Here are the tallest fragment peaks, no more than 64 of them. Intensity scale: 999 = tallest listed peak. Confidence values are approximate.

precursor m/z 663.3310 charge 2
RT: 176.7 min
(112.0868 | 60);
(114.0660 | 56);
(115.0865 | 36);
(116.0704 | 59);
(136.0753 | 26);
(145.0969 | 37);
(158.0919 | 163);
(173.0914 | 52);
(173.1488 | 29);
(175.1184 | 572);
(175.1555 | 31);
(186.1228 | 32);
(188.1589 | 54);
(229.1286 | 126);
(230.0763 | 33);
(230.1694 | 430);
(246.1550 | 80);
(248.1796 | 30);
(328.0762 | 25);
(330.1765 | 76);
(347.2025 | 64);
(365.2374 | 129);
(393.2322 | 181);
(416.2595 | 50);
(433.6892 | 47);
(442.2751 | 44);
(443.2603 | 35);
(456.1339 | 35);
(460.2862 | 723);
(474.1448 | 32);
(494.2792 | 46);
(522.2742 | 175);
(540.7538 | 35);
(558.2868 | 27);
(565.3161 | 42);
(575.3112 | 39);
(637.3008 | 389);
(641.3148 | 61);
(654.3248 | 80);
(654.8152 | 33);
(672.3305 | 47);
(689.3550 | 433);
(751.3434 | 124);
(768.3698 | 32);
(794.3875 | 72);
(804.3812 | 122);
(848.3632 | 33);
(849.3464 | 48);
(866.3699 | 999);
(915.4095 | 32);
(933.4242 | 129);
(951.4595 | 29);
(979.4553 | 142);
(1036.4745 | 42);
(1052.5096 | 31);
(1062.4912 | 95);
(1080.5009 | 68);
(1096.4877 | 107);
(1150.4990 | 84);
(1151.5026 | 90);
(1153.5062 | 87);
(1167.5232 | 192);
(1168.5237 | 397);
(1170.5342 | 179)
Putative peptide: [TMT6plex]-YEDNDLTAR
Confidence in the match: very high, 99%
Modifications: a TMT 6/10/11-plex tag on the N-terminus
Mass error: +0.9 ppm
Share of listed intensity explained: 76%
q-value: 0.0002
Protein: MIR domain-containing protein (CHLRE_16g665450v5, A0A2K3CTW4)
Location: 1305-1313
Organism: Chlamydomonas reinhardtii
Neutral mass: 1324.647 Da
Residues the ladder does not order: none
Fragment matches:
- imm(R-NH3), 112.0868
- imm(Y), 136.0753
- int(TA-CO), 145.0969
- y1-NH3+, 158.0919
- int(TA), 173.0914
- y1+, 175.1184
- y2-NH3+, 229.1286
- int(DN), 230.0763
- cleaved tag, 230.1694
- y2+, 246.1550
- y3-NH3+, 330.1765
- y3+, 347.2025
- a1+, 365.2374
- b1+, 393.2322
- y4-H2O+, 442.2751
- y4-NH3+, 443.2603
- y4+, 460.2862
- int(EDND), 474.1448
- a2+, 494.2792
- b2+, 522.2742
- y5-NH3+, 558.2868
- y5+, 575.3112
- b3+, 637.3008
- precursor-H2O++, 654.3248
- precursor-NH3++, 654.8152
- y6-NH3+, 672.3305
- y6+, 689.3550
- b4+, 751.3434
- y7+, 804.3812
- b5-H2O+, 848.3632
- b5-NH3+, 849.3464
- b5+, 866.3699
- y8-H2O+, 915.4095
- y8+, 933.4242
- a6+, 951.4595
- b6+, 979.4553
- a7+, 1052.5096
- b7-H2O+, 1062.4912
- b7+, 1080.5009

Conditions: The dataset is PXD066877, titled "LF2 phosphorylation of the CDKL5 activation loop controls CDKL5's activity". The sample was taken from Chlamydomonas reinhardtii. Recorded for this sample: method: TMT 6-plex, Q Exactive Plus. The protease used was trypsin. For these spectra the fragmentation method was HCD.